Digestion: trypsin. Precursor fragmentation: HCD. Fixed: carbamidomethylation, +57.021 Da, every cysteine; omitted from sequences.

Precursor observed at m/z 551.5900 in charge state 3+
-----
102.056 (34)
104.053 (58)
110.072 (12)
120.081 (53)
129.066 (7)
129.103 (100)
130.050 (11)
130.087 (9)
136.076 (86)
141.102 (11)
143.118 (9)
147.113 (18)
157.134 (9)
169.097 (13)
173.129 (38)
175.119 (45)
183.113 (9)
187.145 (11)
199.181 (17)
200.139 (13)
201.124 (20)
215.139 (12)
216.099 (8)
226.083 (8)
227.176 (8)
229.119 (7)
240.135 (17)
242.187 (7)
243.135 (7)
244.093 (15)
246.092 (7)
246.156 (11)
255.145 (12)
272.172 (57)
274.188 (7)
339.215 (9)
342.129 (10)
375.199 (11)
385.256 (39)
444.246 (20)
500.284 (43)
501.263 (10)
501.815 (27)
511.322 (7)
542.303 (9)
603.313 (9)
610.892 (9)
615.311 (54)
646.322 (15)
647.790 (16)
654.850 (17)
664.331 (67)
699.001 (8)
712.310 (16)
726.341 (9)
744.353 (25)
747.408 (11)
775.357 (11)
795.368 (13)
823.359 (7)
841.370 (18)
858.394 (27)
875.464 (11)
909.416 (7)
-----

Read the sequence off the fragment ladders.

The neutral mass is 1651.748 Da for the 3+ precursor at m/z 551.5900.

y ions in order from the C-terminus, measured from water plus a proton (19.018):
y1 175.119: +156.101 = R
y2 272.172: +97.053 = P
y3 385.256: +113.084 = L/I
y4 500.284: +115.028 = D
y5 615.311: +115.027 = D
y6 744.353: +129.042 = E
y7 858.394: +114.041 = N
The whole peptide (MH+) lies 794.36 above the last y ion, matching a gap, left open

b ladder, starting at 1.007 for a proton, read from the N-terminus:
b ion 444.246: +443.239 = a gap, left open
b ion 501.263: +57.017 = G
b ion 664.331: +163.068 = Y
b ion 795.368: +131.037 = M
b ion 909.416: +114.048 = N

From these steps alone: [443.239]GYMNEDDLPR. Leu and Ile weigh the same, so both are written L.

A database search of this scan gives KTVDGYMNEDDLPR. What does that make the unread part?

443.239 = KTVD (calculated 443.238)
The whole peptide comes to 1651.751 Da, against 1651.748 measured.

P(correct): 99%
Fragment matches: [(175.119, "y1"), (272.172, "y2"), (385.256, "y3"), (500.284, "y4"), (615.311, "y5"), (744.353, "y6"), (858.394, "y7"), (712.310, "y12 2+"), (444.246, "b4"), (501.263, "b5"), (664.331, "b6"), (795.368, "b7"), (909.416, "b8"), (255.145, "y2-NH3"), (726.341, "y6-H2O"), (841.370, "y7-NH3"), (646.322, "b6-H2O"), (173.129, "int. TV-CO"), (183.113, "int. TV-H2O"), (201.124, "int. TV"), (216.099, "int. NE-CO"), (226.083, "int. NE-H2O"), (229.119, "int. DL"), (244.093, "int. NE"), (246.092, "int. MN"), (102.056, "imm. E"), (104.053, "imm. M"), (136.076, "imm. Y")]